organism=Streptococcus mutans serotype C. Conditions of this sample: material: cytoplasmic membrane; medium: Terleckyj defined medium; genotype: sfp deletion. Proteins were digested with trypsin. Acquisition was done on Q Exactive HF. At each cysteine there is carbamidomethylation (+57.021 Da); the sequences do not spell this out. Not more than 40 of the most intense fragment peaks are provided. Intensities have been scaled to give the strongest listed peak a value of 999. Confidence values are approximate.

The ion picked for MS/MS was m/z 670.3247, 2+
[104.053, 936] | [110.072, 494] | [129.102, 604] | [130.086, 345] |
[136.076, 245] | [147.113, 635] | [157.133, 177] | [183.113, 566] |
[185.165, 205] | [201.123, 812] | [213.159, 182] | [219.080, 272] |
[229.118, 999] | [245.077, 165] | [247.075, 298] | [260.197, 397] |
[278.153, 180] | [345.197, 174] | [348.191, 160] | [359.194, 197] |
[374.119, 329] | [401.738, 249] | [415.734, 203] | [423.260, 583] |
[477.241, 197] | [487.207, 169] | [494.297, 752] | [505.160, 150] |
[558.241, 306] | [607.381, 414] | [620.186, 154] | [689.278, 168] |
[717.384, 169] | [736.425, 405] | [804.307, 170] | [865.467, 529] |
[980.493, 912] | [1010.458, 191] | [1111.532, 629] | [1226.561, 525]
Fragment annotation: 104.053 imm(M), 129.102 y1-H2O, 130.086 y1-NH3, 136.076 imm(Y), 147.113 y1, 201.123 a2, 219.080 internal DM-CO, 229.118 b2, 245.077 internal DE, 247.075 internal DM, 260.197 y2, 348.191 internal IAY, 374.119 internal DEE, 423.260 y3, 487.207 internal DEEI, 494.297 y4, 505.160 internal MDEE, 607.381 y5, 736.425 y6, 865.467 y7, 980.493 y8, 1111.532 y9, 1226.561 y10
Candidate: LDMDEEIAYIK
Estimated probability: 99%
Molecular formula: C59H94N12O21S
Share of listed intensity explained: 74%
Protein match: Methionine--tRNA ligase (metG, A0AAX1K2M5)
Protein's organism: Streptococcus mutans
Precursor neutral mass: 1338.635 Da